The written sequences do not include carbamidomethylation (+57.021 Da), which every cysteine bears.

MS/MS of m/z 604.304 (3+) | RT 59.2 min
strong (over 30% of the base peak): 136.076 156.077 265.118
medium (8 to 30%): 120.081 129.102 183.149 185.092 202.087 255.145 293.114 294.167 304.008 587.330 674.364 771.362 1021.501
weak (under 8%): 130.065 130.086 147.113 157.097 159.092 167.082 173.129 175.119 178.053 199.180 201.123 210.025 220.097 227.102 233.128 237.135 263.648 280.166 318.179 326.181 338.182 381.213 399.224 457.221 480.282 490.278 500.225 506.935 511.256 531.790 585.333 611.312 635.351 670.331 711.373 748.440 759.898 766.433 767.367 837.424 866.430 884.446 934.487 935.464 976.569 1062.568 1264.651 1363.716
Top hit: YEPSITVHLWQMAVH, 99%
Modified residues: none
Monoisotopic mass: 1809.8872 Da
Matched intensity: 59%
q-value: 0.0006
Organism: Homo sapiens
Observed mass: 1809.890 Da
Residues the ladder does not order: Y1-E2, S4-I5, T6-V7, W10-Q11
Peak labels: 136.076 is Y immonium, 156.077 is y1, 157.097 is int(PS-28), 159.092 is W immonium, 167.082 is int(PS-18), 173.129 is int(SI-28), 185.092 is int(PS), 201.123 is int(SI), 227.102 is int(EP), 237.135 is y2-18, 255.145 is y2, 265.118 is a2, 293.114 is b2, 326.181 is y3, 338.182 is int(TVH), 399.224 is int(PSIT), 457.221 is y4, 506.935 is y13^3, 511.256 is y8^2, 611.312 is y10^2, 635.351 is int(PSITVH), 711.373 is y12^2, 759.898 is y13^2, 771.362 is y6, 884.446 is y7, 1021.501 is y8

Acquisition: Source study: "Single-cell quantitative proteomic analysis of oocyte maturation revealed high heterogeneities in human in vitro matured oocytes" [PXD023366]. Organism of origin: Homo sapiens. Recorded for this sample: material: oocyte (single cell); time: germinal vesicle stage; treatment: none (immature). Digestion was done with trypsin. Instrument: Q Exactive HF; fragmentation: HCD.